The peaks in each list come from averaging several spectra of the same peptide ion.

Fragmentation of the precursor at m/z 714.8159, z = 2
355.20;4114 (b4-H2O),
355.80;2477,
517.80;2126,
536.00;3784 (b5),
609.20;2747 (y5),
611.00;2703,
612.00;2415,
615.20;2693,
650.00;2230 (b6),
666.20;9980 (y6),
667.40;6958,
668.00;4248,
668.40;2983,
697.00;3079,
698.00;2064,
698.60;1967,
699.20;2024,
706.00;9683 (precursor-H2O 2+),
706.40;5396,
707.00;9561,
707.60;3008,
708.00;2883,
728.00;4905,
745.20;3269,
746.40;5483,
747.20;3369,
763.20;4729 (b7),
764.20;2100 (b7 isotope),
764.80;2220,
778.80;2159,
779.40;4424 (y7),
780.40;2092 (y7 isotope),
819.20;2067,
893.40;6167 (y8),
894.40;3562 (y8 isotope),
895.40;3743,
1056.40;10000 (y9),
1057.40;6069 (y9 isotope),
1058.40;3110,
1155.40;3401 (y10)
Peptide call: DGTVYNIGNC[Carbamidomethyl]MGK
Assignment confidence: firm, 99%
Mods: carbamidomethylation on C10
Formula: C58H93N17O21S2
Bond coverage: 6 of 12
Species: Danio rerio
Order not shown by the fragments: D1-T3, N9-K13

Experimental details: This sample is of Danio rerio origin. For these spectra the fragmentation method was CID. MS2 resolution: low (0.5 m/z tolerance).